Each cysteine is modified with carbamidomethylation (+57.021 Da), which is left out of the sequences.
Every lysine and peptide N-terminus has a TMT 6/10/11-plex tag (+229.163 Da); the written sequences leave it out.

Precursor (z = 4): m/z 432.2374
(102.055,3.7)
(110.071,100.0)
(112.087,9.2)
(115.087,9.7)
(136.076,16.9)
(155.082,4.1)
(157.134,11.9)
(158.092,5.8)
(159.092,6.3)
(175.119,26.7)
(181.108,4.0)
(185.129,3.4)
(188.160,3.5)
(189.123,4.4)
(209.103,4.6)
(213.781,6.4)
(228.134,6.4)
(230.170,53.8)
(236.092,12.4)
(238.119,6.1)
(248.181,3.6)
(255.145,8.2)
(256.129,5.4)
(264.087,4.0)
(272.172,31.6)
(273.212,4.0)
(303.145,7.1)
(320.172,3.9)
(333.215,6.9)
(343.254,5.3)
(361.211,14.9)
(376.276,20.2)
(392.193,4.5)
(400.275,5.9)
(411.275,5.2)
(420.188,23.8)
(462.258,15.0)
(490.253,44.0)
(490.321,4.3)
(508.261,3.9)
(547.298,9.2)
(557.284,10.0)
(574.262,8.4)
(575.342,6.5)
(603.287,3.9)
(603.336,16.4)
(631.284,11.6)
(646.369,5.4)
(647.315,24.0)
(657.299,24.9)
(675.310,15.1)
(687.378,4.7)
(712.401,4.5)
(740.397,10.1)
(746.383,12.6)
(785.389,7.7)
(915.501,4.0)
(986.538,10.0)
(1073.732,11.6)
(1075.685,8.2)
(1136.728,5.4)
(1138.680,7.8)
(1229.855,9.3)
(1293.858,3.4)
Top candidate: MELHALSTGREPR - 99%
PTMs: only the fixed ones | Formula: C70[13C]4H125N22[15N]O22S | Precursor error: +0.6 ppm | Bonds covered: 7 of 12 | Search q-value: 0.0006 | Species: Homo sapiens | Order not fixed by the main ion series: L6-E11
Fragment assignments:
(102.055,3.7) immonium E
(110.071,100.0) immonium H
(112.087,9.2) immonium R-NH3
(115.087,9.7) unknown
(136.076,16.9) unknown
(155.082,4.1) unknown
(157.134,11.9) internal AL-CO
(158.092,5.8) y1-NH3
(159.092,6.3) unknown
(175.119,26.7) y1
(181.108,4.0) internal HA-CO
(185.129,3.4) internal AL
(188.160,3.5) unknown
(189.123,4.4) unknown
(209.103,4.6) internal HA
(213.781,6.4) unknown
(228.134,6.4) unknown
(230.170,53.8) intact tag
(236.092,12.4) unknown
(238.119,6.1) unknown
(248.181,3.6) unknown
(255.145,8.2) y2-NH3
(256.129,5.4) unknown
(264.087,4.0) unknown
(272.172,31.6) y2
(273.212,4.0) unknown
(303.145,7.1) unknown
(320.172,3.9) unknown
(333.215,6.9) a1
(343.254,5.3) unknown
(361.211,14.9) b1
(376.276,20.2) unknown
(392.193,4.5) unknown
(400.275,5.9) unknown
(411.275,5.2) unknown
(420.188,23.8) unknown
(462.258,15.0) a2
(490.253,44.0) b2
(490.321,4.3) unknown
(508.261,3.9) unknown
(547.298,9.2) unknown
(557.284,10.0) unknown
(574.262,8.4) unknown
(575.342,6.5) a3
(603.287,3.9) unknown
(603.336,16.4) b3
(631.284,11.6) unknown
(646.369,5.4) unknown
(647.315,24.0) unknown
(657.299,24.9) unknown
(675.310,15.1) unknown
(687.378,4.7) unknown
(712.401,4.5) a4
(740.397,10.1) b4
(746.383,12.6) unknown
(785.389,7.7) y7-NH3
(915.501,4.0) y8
(986.538,10.0) y9
(1073.732,11.6) unknown
(1075.685,8.2) unknown
(1136.728,5.4) unknown
(1138.680,7.8) unknown
(1229.855,9.3) unknown
(1293.858,3.4) unknown

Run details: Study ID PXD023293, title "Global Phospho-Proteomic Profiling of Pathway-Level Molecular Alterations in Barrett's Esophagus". Sample source (organism): Homo sapiens. The sample: material: esophageal biopsy; multiplexed: Barrett's esophagus, paired adjacent normal and non-Barrett's control biopsies. The proteins had been digested by trypsin. Instrument = Q Exactive HF-X. Fragment m/z values are singly charged equivalents where a charge could be assigned, and as recorded otherwise.